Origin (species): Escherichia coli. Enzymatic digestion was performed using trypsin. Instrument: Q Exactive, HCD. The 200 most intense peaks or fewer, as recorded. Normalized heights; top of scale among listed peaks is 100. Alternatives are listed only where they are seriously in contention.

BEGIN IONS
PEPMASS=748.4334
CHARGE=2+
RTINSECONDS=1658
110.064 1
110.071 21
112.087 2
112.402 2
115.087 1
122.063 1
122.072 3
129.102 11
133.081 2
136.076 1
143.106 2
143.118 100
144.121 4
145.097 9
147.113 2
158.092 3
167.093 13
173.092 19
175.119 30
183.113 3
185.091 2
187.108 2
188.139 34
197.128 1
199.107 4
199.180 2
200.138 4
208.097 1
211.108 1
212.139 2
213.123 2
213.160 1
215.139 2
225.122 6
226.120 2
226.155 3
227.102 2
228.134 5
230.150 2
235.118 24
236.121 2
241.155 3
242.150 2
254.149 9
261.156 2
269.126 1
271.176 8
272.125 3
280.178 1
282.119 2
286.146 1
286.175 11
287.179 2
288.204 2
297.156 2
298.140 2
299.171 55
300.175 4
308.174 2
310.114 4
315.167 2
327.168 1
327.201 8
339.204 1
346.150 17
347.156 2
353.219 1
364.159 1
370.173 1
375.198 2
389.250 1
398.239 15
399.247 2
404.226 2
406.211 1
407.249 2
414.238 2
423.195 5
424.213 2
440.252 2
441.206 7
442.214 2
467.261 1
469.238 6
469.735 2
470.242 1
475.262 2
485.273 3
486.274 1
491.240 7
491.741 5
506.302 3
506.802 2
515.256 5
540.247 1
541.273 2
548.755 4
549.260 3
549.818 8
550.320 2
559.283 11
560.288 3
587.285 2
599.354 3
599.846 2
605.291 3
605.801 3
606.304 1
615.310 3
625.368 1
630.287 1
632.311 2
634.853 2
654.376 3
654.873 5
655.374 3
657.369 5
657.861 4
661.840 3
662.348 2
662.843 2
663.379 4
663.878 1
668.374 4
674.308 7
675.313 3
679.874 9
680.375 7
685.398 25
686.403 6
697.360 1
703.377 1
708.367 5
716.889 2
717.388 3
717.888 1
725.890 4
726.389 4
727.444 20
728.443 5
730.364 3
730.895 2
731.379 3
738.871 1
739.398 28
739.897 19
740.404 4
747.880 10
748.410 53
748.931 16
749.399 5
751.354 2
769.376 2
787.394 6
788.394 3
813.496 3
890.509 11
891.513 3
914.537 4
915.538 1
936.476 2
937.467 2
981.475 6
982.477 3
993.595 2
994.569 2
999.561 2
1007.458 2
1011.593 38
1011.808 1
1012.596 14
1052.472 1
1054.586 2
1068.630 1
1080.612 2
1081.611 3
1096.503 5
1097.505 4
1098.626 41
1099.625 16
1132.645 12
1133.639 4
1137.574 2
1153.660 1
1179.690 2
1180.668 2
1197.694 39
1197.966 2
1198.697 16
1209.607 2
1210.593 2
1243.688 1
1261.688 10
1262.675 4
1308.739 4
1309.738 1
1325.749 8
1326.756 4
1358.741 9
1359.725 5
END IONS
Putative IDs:
* [+57.0215]-IQVSPTKPLATQR: 80%
* other: 20%
Precursor neutral mass: 1494.852 Da
Labelled peaks: 175.119 -> y1, 404.226 -> y3, 475.262 -> y4, 685.398 -> y6, 813.496 -> y7, 407.249 -> y7^2, 914.537 -> y8, 1011.593 -> y9, 506.302 -> y9^2, 1098.626 -> y10, 549.818 -> y10^2, 1197.694 -> y11, 599.354 -> y11^2, 1325.749 -> y12, 663.379 -> y12^2, 299.171 -> b2, 398.239 -> b3, 485.273 -> b4, 158.092 -> y1-17, 668.374 -> y6-17, 994.569 -> y9-17, 1080.612 -> y10-18, 1179.690 -> y11-18, 1180.668 -> y11-17, 654.376 -> y12-18^2, 654.873 -> y12-17^2, 467.261 -> b4-18, 890.509 -> b8-18, 143.118 -> a1, 271.176 -> a2, 145.097 -> int. AT-28, 173.092 -> int. AT, 185.091 -> int. SP, 187.108 -> int. VS, 199.107 -> int. PT, 200.138 -> int. QV-28, 212.139 -> int. TK-18, 226.155 -> int. KP, 228.134 -> int. QV, 230.150 -> int. TK, 286.175 -> int. LAT, 297.156 -> int. QVS-18, 315.167 -> int. QVS, 327.201 -> int. PTK, 112.087 -> imm(R-17), 144.121 -> a1 isotope, 287.179 -> int. LAT isotope, 300.175 -> b2 isotope, 486.274 -> b4 isotope, 506.802 -> y9^2 isotope, 550.320 -> y10^2 isotope, 655.374 -> y12-17^2 isotope, 663.878 -> y12^2 isotope, 686.403 -> y6 isotope, 891.513 -> b8-18 isotope, 915.538 -> y8 isotope, 1012.596 -> y9 isotope, 1081.611 -> y10-18 isotope, 1099.625 -> y10 isotope, 1198.697 -> y11 isotope, 1326.756 -> y12 isotope